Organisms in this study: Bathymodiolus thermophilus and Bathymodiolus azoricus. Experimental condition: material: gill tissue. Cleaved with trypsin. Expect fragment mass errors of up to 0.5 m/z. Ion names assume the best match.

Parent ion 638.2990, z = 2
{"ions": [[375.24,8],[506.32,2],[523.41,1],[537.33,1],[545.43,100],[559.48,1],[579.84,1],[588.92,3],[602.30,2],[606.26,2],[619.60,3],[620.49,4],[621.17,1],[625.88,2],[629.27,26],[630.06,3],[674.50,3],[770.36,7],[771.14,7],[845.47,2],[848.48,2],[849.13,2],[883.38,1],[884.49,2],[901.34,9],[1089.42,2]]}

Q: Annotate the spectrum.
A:
375.24 → y3
506.32 → y4
674.50 → y6
1089.42 → y10
545.43 → y10^2
588.92 → y11^2
602.30 → b6
770.36 → b8
901.34 → b9
883.38 → b9-H2O
629.27 → precursor-H2O^2

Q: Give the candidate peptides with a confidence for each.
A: VSPM(ox)GNPAMPMK (very high)

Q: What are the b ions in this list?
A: b6, b8 and b9.

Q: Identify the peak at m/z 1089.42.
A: The signal at m/z 1089.42 is annotated y10: the last 10 residues (PMGNPAMPMK), charge 1+.

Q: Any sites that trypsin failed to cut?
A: Zero.